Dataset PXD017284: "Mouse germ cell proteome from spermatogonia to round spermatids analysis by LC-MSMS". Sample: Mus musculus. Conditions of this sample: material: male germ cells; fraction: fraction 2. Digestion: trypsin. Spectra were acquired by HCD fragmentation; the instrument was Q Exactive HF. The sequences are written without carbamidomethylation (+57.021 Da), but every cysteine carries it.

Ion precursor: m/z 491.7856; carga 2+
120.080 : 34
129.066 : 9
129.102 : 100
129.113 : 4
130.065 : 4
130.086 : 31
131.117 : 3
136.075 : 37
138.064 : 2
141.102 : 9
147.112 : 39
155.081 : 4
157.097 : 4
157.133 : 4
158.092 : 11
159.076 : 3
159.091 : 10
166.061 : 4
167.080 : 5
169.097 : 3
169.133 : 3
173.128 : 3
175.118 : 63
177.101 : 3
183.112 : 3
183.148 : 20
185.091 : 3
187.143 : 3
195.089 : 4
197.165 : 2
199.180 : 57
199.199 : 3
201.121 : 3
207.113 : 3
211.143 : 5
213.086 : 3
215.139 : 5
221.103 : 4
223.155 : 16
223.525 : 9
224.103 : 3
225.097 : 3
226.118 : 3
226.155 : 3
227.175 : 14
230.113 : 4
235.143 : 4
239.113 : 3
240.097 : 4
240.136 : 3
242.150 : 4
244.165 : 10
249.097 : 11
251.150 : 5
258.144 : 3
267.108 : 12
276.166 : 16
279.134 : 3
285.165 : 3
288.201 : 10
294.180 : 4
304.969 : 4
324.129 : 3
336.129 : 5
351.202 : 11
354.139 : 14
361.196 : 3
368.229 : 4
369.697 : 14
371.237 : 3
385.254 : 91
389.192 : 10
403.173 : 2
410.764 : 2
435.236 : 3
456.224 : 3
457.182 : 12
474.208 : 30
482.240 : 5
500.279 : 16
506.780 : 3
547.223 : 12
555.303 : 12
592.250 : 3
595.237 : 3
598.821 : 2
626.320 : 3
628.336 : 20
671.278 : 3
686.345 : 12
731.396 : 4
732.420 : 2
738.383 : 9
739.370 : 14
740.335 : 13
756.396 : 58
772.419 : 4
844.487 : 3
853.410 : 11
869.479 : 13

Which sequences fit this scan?
IIQQDPLR, probability 99%

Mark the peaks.
y3 385.254
y1 175.118
y6 756.396
a2 199.180
y5 628.336
y4 500.279
y6-H2O(2+) 369.697
y6-NH3 739.370
b2 227.175
y7 869.479
y1-NH3 158.092
y2 288.201
y6-H2O 738.383
y3-NH3 368.229
imm(R) 129.113